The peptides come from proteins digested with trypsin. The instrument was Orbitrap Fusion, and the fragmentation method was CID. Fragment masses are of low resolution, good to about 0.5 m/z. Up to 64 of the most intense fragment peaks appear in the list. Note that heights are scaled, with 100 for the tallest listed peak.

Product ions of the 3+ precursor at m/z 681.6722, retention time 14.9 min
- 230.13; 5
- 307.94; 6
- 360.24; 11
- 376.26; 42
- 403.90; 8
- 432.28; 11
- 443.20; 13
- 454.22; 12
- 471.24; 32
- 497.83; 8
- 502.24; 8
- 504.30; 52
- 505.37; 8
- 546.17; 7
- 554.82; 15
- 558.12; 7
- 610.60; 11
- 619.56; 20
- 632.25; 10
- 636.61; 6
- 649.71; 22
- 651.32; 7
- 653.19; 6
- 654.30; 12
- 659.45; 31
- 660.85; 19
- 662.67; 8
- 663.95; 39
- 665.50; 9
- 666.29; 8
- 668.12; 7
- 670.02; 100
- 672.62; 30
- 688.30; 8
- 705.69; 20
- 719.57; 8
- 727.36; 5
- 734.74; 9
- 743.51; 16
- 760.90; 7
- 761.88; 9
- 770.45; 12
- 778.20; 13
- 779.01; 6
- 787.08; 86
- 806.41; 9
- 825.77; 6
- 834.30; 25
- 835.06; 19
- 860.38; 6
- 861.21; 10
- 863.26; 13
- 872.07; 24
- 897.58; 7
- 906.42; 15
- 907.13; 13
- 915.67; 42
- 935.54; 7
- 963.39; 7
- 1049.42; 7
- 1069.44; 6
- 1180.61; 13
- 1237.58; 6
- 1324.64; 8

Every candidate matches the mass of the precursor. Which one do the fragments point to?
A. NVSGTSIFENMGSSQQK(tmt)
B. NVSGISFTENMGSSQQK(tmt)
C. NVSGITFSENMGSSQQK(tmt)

B - NVSGISFTENMGSSQQK(tmt). Matched b and y fragment ions: 21 for A, 25 for B and 22 for C.

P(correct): 99%
Marked peaks:
y4^2 360.24
y1 376.26
b8^2 or y5^2 403.90
y6^2 432.28
a5 443.20
b5-NH3 454.22
b5 471.24
y7^2 497.83
y2 504.30
y2 M+1 505.37
y8^2 554.82
b6 558.12
y9^2 or b12^2 619.56
y3 632.25
y10-H2O^2 660.85
b13^2 662.67
y10^2 670.02
b7-NH3 688.30
y4 719.57
y11^2 743.51
b15^2 770.45
y12^2 787.08
y5 or b8 806.41
y14^2 872.07
y15-H2O^2 906.42
y15^2 915.67
b9 935.54
b10 1049.42
b11 1180.61
b13 1324.64